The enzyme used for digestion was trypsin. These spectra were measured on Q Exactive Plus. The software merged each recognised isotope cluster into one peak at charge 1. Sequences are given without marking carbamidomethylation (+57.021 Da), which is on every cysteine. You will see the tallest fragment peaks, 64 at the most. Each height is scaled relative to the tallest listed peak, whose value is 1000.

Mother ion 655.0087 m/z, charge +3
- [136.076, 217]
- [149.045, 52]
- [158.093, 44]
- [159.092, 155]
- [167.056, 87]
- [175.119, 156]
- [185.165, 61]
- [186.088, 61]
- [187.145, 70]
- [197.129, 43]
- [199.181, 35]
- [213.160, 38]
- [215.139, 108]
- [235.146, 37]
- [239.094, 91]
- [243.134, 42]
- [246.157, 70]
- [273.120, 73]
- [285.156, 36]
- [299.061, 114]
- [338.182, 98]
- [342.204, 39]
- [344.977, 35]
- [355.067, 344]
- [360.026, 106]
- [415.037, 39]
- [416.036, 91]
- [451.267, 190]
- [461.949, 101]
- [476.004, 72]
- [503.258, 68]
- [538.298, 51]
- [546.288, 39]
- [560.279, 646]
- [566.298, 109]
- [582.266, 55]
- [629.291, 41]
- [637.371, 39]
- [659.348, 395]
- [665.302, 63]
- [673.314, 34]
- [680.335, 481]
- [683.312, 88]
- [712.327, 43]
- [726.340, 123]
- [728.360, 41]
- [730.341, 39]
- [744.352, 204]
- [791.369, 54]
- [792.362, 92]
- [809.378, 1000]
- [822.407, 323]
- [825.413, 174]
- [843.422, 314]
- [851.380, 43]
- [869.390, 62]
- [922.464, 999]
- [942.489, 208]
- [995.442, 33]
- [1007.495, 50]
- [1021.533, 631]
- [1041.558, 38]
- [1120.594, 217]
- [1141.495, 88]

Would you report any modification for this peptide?
No, none to report.

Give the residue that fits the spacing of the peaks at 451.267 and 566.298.
The residue mass of aspartate (D) is 115.027, which matches the gap of 115.031.

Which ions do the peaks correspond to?
175.119 y1 +R, 338.182 y2 +Y, 451.267 y3 +L, 566.298 y4 +D, 680.335 y5 +N, 809.378 y6 +E, 922.464 y7 +L, 1021.533 y8 +V, 1120.594 y9 +V, 215.139 b2 +LT, 673.314 b7, 744.352 b8 +A, 843.422 b9 +V, 942.489 b10 +V, 1041.558 b11 +V, 158.093 y1-NH3, 791.369 y6-H2O, 197.129 b2-H2O, 726.340 b8-H2O, 825.413 b9-H2O, 187.145 a2, 185.165 int(VL-CO), 186.088 int(GQ), 213.160 int(VL), 243.134 int(LE), 273.120 int(SGQ), 342.204 int(VLE), 136.076 immonium Y

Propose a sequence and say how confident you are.
LTSGQADAVVVLENDLYR (confidence 99%)